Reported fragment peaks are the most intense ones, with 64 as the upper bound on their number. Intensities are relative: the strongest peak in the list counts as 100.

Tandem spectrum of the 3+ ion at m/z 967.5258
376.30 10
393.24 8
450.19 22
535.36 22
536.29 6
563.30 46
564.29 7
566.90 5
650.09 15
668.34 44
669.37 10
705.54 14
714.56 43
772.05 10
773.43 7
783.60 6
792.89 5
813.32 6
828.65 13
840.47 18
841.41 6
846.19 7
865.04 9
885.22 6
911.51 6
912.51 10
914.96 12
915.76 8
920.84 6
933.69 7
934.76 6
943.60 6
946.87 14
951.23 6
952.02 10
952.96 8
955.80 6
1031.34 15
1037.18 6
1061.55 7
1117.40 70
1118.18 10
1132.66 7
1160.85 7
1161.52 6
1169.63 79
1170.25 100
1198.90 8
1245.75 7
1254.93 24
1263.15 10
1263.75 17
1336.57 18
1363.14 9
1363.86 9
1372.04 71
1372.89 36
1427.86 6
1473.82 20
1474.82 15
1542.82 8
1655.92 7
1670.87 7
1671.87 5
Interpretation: [TMT6plex]-YGIPLC[Carbamidomethyl]QAILDETK[TMT6plex]GDYEK[TMT6plex] - 99%
Theoretical neutral mass: 2899.5610 Da | Error: -1.9 ppm | Bonds covered: 14 of 18 | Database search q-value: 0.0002 | Protein's organism: Rattus norvegicus | Neutral mass: 2899.556 Da | Order not fixed by the main ion series: P4-L5, C6-Q7, T13-K14, G15-D16
What each peak is:
376.30	y1
393.24	b1
450.19	b2
535.36	a3
563.30	b3
564.29	b3 13C
650.09	y7++
668.34	y3
669.37	y3 13C
714.56	y8++
772.05	y9++
773.43	b5
792.89	b12-H2O++
828.65	y10++
840.47	y5
841.41	y5 13C
885.22	y11++
911.51	y12-H2O++
1031.34	b14++
1061.55	b7
1117.40	b16++
1132.66	b8
1169.63	y16++
1198.90	b17++
1254.93	y18++
1263.15	b18++
1427.86	y8
1473.82	b11
1474.82	b11 13C
1542.82	y9
1655.92	y10

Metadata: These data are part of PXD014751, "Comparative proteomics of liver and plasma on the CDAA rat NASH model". Sample species: Rattus norvegicus. Sample conditions: strain: Han Wistar (RjHan:WI); time: 12 weeks on diet; diet: CDAA and CSAA animals mixed in one TMT plex. Proteolysis was carried out with trypsin. Acquired on Orbitrap Fusion Lumos with CID. Fragment tolerance: 0.5 m/z.